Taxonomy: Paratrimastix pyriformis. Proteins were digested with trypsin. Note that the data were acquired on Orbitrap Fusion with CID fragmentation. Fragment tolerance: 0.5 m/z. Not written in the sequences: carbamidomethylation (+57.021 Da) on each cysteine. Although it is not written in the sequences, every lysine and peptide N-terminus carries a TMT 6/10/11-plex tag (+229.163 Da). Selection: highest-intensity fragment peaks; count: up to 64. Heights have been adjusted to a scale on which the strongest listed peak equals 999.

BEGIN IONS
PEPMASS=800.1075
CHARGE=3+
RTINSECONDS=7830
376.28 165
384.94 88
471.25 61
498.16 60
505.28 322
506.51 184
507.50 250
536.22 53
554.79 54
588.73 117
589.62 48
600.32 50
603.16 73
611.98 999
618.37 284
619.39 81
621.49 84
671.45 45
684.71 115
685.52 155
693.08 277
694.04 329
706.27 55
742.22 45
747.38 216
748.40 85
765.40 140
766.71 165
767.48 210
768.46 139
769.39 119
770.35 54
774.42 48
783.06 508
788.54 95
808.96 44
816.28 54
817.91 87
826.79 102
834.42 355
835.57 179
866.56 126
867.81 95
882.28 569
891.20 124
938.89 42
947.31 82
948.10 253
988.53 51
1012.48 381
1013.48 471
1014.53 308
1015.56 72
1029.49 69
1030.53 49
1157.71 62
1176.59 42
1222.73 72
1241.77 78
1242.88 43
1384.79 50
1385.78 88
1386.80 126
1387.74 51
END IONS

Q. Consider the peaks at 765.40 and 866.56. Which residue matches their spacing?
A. The observed gap, 101.16, agrees with the residue mass of threonine (T), 101.05.

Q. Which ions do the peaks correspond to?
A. 376.28 is y1 | 618.37 is y3 | 765.40 is y4 | 866.56 is y5 | 1029.49 is y6 | 1157.71 is y7 | 783.06 is y12 2+ | 826.79 is y13 2+ | 747.38 is b4 | 834.42 is b5 | 988.53 is b7 | 1241.77 is b10 | 621.49 is b10 2+ | 685.52 is b11 2+ | 766.71 is b12 2+ | 891.20 is b14 2+ | 600.32 is y3-H2O | 505.28 is y2 or b2 | 947.31 is y15 2+ or b15 2+ | 1012.48 is b16 2+ or y6-NH3 | 619.39 is y3 M+1 | 835.57 is b5 M+1 | 1030.53 is y6 M+1 | 1242.88 is b10 M+1

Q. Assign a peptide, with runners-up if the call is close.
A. {"QFEISPGPGVQYTFIEK": "99%"}

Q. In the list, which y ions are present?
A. y1, y3, y4, y5, y6, y7, y12 and y13.

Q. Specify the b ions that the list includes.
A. b4, b5, b7, b10, b11, b12 and b14.

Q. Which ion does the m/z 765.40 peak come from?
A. m/z 765.40: y4, the last 4 residues (FIEK), charge 1+.

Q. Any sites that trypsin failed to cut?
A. No.